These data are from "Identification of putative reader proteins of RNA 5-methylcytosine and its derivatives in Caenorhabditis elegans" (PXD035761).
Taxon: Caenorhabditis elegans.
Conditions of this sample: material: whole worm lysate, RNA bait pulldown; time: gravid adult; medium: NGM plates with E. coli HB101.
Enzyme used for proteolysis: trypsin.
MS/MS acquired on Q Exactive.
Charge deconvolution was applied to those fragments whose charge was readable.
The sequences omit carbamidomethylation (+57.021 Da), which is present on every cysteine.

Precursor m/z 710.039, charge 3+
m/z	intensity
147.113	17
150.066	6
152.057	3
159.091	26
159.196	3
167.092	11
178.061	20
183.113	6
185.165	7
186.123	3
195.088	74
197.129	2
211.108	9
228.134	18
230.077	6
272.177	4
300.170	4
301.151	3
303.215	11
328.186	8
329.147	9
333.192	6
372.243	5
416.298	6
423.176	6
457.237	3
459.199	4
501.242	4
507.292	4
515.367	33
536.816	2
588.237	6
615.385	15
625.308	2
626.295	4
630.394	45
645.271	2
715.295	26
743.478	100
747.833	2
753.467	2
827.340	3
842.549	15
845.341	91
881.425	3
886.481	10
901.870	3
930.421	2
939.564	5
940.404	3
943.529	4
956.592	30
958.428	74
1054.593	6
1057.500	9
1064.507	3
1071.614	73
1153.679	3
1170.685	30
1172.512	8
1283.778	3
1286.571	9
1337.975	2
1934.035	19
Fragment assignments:
ion	m/z
y1 +K	147.11
y2 +R	303.22
y3 +I	416.30
y4 +V	515.37
y5 +D	630.39
y6 +L	743.48
y6²⁺	372.24
y7 +V	842.55
y8 +N	956.59
y9 +D	1071.61
y10 +V	1170.69
y11 +L	1283.78
y17	1934.04
b2 +GH	195.09
b4 +YT	459.20
b5 +E	588.24
b6 +G	645.27
b8 +AE	845.34
b8²⁺	423.18
b9 +L	958.43
b10 +V	1057.50
b11 +D	1172.51
b12 +N	1286.57
y8-NH3	939.56
y9-NH3	1054.59
b8-H2O	827.34
b9-H2O	940.40
a2	167.09
int(DN)	230.08
int(LVD)	328.19
int(VDN)	329.15
Match: GHYTEGAELVDNVLDVIRK
Estimated probability: 99%
Chemical formula: C93H150N26O31; Calculated mass: 2127.0960 Da; Explained intensity: 77%; Bond coverage: 15 of 18; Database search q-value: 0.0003; Residues whose order the peaks leave open: G1-H2, Y3-T4, A7-E8